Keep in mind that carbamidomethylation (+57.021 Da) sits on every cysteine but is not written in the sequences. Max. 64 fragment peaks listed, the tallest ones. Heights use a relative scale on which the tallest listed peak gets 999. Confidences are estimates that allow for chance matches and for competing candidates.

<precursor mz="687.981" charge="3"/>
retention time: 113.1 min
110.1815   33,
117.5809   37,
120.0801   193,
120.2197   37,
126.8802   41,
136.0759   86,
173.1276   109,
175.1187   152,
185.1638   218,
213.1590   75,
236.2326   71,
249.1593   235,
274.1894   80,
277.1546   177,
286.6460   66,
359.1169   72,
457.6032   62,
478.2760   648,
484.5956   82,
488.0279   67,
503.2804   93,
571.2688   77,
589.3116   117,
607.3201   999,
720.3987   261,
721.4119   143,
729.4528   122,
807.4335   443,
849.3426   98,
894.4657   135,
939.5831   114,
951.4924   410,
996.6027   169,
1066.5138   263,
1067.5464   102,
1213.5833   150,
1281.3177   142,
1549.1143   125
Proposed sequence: VLDNEMM[Oxidation]FDGSSIEGFVR
Est. probability: 0.55
Alternative assignments: VLDNEM[Oxidation]MFDGSSIEGFVR (0.40)
The doubt is over which residue is modified.
What each peak is, assuming the first:
120.0801 → Imm-F
175.1187 → y1
185.1638 → a2
213.1590 → b2
274.1894 → y2
359.1169 → int DNE
478.2760 → y4
571.2688 → b5
589.3116 → y5-18
607.3201 → y5
720.3987 → y6
807.4335 → y7
849.3426 → b7
894.4657 → y8
951.4924 → y9
1066.5138 → y10
1213.5833 → y11

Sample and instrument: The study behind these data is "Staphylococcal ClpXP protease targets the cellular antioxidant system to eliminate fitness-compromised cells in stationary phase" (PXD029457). Biological source: Staphylococcus aureus. Digestion protease: trypsin. The peptides were measured on Orbitrap Fusion Lumos.